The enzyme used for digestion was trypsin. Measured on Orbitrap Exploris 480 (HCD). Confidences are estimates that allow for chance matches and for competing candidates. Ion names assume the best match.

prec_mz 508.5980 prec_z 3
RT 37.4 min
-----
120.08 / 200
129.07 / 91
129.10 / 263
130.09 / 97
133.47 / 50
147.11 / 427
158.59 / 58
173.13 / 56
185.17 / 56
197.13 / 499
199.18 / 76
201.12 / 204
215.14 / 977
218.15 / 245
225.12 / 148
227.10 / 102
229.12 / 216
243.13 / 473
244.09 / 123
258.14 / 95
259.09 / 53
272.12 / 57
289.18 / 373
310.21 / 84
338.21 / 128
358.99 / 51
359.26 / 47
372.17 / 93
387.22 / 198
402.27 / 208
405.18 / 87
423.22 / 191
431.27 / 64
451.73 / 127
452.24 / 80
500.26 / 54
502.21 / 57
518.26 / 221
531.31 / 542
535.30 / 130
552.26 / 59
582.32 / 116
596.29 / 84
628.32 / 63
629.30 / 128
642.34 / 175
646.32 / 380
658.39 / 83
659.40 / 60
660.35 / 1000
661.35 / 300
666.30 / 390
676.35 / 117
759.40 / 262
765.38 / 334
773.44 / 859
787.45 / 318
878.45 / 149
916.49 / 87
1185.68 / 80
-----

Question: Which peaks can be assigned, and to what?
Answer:
147.11  y1
423.22  y3
552.26  y4
666.30  y5
765.38  y6
878.45  y7
405.18  b3
518.26  b4
646.32  b5
759.40  b6
129.10  y1-H2O
130.09  y1-NH3
258.14  y2-H2O
500.26  b4-H2O
582.32  b5-CH4SO
628.32  b5-H2O
629.30  b5-NH3
120.08  F immonium

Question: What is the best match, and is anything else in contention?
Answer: KM[+15.9949]ELQIVNEFEK [0.99]

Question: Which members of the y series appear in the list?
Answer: y1, y3, y4, y5, y6 and y7.

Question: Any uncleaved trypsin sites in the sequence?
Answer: The chain stayed uncut after K1, which makes 1.

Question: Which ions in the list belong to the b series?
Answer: b3, b4, b5 and b6.